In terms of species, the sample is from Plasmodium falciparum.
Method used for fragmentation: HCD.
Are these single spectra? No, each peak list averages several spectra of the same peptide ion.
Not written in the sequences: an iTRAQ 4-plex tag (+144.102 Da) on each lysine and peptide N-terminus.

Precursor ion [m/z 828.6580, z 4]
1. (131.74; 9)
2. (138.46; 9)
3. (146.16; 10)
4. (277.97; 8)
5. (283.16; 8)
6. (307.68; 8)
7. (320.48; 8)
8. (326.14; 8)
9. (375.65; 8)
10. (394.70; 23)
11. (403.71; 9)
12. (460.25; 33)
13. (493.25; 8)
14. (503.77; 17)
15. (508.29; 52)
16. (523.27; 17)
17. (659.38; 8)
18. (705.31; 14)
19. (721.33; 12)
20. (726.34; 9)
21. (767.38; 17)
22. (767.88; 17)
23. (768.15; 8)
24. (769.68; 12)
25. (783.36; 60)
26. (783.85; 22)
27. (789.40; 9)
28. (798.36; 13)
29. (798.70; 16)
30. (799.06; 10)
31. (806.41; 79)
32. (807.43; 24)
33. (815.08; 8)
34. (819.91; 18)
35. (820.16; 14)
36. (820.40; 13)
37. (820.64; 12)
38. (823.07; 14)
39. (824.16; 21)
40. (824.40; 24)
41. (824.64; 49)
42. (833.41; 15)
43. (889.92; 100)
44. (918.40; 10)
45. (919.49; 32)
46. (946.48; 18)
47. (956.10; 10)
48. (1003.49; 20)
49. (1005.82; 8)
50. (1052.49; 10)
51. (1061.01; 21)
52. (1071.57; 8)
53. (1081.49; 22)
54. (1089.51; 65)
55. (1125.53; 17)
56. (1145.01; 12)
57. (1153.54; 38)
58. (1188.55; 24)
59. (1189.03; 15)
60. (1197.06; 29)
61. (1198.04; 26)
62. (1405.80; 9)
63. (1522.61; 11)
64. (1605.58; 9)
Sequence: SLYPSNLSGAGDNINVNNNDDKNDSNK
Estimated probability: 90%
Formula: C128[13C]9H219N40[15N]3O52
Share of listed intensity explained: 61%
Cleavages seen: 12 of 26
Explained peaks:
1. (131.74; 9) none
2. (138.46; 9) none
3. (146.16; 10) none
4. (277.97; 8) none
5. (283.16; 8) none
6. (307.68; 8) none
7. (320.48; 8) none
8. (326.14; 8) none
9. (375.65; 8) none
10. (394.70; 23) none
11. (403.71; 9) none
12. (460.25; 33) none
13. (493.25; 8) none
14. (503.77; 17) none
15. (508.29; 52) b3
16. (523.27; 17) none
17. (659.38; 8) none
18. (705.31; 14) none
19. (721.33; 12) y5
20. (726.34; 9) y10(2+)
21. (767.38; 17) none
22. (767.88; 17) none
23. (768.15; 8) none
24. (769.68; 12) none
25. (783.36; 60) y11(2+)
26. (783.85; 22) y11(2+) isotope
27. (789.40; 9) b6-NH3
28. (798.36; 13) y20(3+)
29. (798.70; 16) y20(3+) isotope
30. (799.06; 10) none
31. (806.41; 79) b6
32. (807.43; 24) b6 isotope
33. (815.08; 8) none
34. (819.91; 18) none
35. (820.16; 14) none
36. (820.40; 13) none
37. (820.64; 12) none
38. (823.07; 14) none
39. (824.16; 21) prec-H2O(4+)
40. (824.40; 24) prec-NH3(4+)
41. (824.64; 49) prec-NH3(4+) isotope
42. (833.41; 15) none
43. (889.92; 100) y13(2+)
44. (918.40; 10) none
45. (919.49; 32) b7
46. (946.48; 18) y14(2+)
47. (956.10; 10) none
48. (1003.49; 20) y15(2+)
49. (1005.82; 8) none
50. (1052.49; 10) y16-NH3(2+)
51. (1061.01; 21) y16(2+)
52. (1071.57; 8) none
53. (1081.49; 22) none
54. (1089.51; 65) y17(2+)
55. (1125.53; 17) none
56. (1145.01; 12) y19-NH3(2+)
57. (1153.54; 38) y19(2+)
58. (1188.55; 24) y20-NH3(2+)
59. (1189.03; 15) y20-NH3(2+) isotope
60. (1197.06; 29) y20(2+)
61. (1198.04; 26) none
62. (1405.80; 9) none
63. (1522.61; 11) none
64. (1605.58; 9) none